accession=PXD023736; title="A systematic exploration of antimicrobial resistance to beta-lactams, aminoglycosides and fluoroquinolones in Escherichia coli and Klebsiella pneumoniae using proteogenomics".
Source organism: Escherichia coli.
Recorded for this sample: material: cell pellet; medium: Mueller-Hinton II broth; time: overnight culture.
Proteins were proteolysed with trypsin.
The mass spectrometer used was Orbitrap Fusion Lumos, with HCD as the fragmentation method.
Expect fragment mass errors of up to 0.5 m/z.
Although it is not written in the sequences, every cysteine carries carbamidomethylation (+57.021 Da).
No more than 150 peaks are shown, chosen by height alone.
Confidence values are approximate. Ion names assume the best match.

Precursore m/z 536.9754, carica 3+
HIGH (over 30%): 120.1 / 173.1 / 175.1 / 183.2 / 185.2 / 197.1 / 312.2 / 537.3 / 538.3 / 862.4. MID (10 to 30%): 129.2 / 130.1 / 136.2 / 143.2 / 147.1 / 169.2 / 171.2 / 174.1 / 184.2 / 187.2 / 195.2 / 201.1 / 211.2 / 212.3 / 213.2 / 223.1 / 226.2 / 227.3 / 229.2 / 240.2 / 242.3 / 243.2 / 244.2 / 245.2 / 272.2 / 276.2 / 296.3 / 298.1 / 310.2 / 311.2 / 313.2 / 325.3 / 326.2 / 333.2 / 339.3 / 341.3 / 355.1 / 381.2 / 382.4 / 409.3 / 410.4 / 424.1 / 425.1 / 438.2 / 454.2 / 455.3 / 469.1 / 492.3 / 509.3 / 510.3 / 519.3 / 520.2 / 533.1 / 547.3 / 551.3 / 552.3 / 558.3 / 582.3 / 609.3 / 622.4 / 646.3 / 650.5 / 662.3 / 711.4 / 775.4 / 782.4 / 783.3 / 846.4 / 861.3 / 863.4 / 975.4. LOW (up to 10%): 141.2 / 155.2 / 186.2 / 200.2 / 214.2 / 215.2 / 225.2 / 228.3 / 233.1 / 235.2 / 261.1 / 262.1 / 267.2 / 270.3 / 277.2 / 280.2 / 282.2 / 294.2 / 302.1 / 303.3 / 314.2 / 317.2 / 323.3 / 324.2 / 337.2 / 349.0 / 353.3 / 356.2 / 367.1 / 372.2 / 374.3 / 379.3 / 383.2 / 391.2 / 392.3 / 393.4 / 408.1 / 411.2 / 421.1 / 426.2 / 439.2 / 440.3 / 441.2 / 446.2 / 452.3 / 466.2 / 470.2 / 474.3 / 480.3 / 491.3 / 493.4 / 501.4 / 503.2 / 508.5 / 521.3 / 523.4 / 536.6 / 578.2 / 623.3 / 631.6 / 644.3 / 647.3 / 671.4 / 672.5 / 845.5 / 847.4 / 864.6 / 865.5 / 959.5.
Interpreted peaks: y1 +R at 175.1; y2 +P at 272.2; y5 +LNM(+15.99) at 646.3; y6 +E at 775.4; y7 +A at 846.4; y7^2 at 424.1; y8 +I at 959.5; y8^2 at 480.3; b2 +VI at 213.2; b3 +V at 312.2; b5 +AA at 454.2; b6 +P at 551.3; b7 +V at 650.5; b2-H2O at 195.2; a2 at 185.2; y7 iso1 at 847.4
Ranked matches:
#1 VIVAAPVIAELNM(+15.99)PR, confident
Modified residues: oxidation on M13
Formula: C72H125N19O20S
Error: -1.6 ppm
Backbone bonds with an ion: 10 of 14
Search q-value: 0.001
Measured neutral mass: 1607.904 Da
Residues the ladder does not order: V1-I2, L11-M13